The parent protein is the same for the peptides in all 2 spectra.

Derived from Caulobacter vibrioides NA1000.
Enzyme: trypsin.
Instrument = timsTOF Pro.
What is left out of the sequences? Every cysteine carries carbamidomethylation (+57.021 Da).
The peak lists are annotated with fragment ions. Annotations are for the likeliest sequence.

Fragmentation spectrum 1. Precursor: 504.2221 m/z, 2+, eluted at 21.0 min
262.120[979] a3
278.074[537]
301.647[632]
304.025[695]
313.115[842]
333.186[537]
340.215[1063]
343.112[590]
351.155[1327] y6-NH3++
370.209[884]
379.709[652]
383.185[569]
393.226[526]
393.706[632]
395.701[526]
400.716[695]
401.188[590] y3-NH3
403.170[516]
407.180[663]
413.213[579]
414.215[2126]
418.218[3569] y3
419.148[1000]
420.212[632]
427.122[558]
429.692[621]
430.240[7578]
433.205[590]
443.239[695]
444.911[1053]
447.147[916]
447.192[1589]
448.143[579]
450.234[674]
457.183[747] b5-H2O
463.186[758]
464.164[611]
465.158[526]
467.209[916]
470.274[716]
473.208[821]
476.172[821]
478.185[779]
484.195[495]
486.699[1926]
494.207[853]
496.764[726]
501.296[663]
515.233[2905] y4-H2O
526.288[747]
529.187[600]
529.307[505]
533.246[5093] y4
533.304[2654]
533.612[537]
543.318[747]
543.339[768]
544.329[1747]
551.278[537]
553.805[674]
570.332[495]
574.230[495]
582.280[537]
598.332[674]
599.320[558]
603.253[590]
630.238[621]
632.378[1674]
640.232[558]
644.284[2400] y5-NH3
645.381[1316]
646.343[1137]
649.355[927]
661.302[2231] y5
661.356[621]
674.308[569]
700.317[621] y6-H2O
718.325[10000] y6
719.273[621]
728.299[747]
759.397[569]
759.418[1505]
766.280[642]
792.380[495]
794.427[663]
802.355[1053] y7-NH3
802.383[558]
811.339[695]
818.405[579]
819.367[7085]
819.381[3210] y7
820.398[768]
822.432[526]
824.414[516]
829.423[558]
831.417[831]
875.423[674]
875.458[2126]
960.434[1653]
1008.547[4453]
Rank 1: GMTGQDGWR
Estimated probability: 99%

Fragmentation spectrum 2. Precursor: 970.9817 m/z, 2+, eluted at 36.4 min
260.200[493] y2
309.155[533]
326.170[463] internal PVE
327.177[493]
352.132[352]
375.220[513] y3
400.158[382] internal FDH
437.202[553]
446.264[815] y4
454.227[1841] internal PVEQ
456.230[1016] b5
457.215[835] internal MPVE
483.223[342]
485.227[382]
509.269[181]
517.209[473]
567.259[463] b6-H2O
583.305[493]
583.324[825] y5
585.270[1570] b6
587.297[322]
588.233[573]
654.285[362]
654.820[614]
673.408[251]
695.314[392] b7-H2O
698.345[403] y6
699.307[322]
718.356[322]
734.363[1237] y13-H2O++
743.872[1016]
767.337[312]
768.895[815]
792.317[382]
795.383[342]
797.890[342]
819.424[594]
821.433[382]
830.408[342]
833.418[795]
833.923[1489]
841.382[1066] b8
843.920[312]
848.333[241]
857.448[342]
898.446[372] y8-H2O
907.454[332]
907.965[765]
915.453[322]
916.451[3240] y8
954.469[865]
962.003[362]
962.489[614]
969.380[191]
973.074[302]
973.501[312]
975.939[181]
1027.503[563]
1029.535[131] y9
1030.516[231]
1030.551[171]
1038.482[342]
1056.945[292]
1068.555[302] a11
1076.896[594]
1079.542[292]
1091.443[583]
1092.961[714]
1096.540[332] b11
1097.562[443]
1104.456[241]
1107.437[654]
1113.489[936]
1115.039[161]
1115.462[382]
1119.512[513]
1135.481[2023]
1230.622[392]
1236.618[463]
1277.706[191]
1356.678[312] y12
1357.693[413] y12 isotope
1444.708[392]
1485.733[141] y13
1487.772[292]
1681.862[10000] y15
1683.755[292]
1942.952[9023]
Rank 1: GAMPVEQQALAFDHADLK
Estimated probability: 99%

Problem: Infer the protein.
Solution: Aminopeptidase N (CCNA_02281, A0A0H3C9F4).

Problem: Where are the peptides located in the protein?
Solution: GAMPVEQQALAFDHADLK (44-61), GMTGQDGWR (214-222).

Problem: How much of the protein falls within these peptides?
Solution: 5% coverage, from 27 of 593 residues.